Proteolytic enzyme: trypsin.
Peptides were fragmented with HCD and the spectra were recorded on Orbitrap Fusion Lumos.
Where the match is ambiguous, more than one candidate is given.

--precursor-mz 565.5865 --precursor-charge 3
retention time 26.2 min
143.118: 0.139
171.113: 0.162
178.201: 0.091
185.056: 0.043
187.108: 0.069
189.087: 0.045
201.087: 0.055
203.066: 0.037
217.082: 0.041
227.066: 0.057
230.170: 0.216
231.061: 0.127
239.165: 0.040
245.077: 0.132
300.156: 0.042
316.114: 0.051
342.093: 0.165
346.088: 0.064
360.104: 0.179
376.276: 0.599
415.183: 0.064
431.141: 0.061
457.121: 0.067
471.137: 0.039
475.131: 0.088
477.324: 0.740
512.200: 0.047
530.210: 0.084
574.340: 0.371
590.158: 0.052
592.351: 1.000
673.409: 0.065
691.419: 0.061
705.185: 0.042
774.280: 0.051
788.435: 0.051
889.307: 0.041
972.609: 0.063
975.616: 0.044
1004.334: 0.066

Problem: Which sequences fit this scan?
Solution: VAEDDEDDDVDTK(tmt)
Probability: 0.99
Alternative assignments: none

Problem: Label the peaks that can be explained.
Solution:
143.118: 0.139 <a(2)+>
171.113: 0.162 <b(2)+>
178.201: 0.091 <?>
185.056: 0.043 <?>
187.108: 0.069 <?>
189.087: 0.045 <DT-CO internal>
201.087: 0.055 <AE internal>
203.066: 0.037 <DD-CO internal>
217.082: 0.041 <DT internal>
227.066: 0.057 <ED-H2O internal>
230.170: 0.216 <intact tag>
231.061: 0.127 <DD internal>
239.165: 0.040 <y(2)++>
245.077: 0.132 <ED internal>
300.156: 0.042 <b(3)+>
316.114: 0.051 <AED internal>
342.093: 0.165 <EDD-H2O internal>
346.088: 0.064 <DDD internal>
360.104: 0.179 <EDD internal>
376.276: 0.599 <y(1)+>
415.183: 0.064 <b(4)+>
431.141: 0.061 <AEDD internal>
457.121: 0.067 <?>
471.137: 0.039 <?>
475.131: 0.088 <DDED internal>
477.324: 0.740 <y(2)+>
512.200: 0.047 <b(5)-H2O+>
530.210: 0.084 <b(5)+>
574.340: 0.371 <y(3)-H2O+>
590.158: 0.052 <?>
592.351: 1.000 <y(3)+>
673.409: 0.065 <y(4)-H2O+>
691.419: 0.061 <y(4)+>
705.185: 0.042 <?>
774.280: 0.051 <b(7)+>
788.435: 0.051 <y(5)-H2O+>
889.307: 0.041 <b(8)+>
972.609: 0.063 <?>
975.616: 0.044 <?>
1004.334: 0.066 <b(9)+>

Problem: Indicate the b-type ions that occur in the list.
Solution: b2, b3, b4, b5, b7, b8 and b9.

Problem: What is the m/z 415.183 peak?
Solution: m/z 415.183 is assigned as b(4)+, that is, the first 4 residues (VAED), charge 1+.

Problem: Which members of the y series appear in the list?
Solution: y1, y2, y3 and y4.

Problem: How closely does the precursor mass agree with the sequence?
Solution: Theoretical m/z = 565.5863, thus error = +0.4 ppm.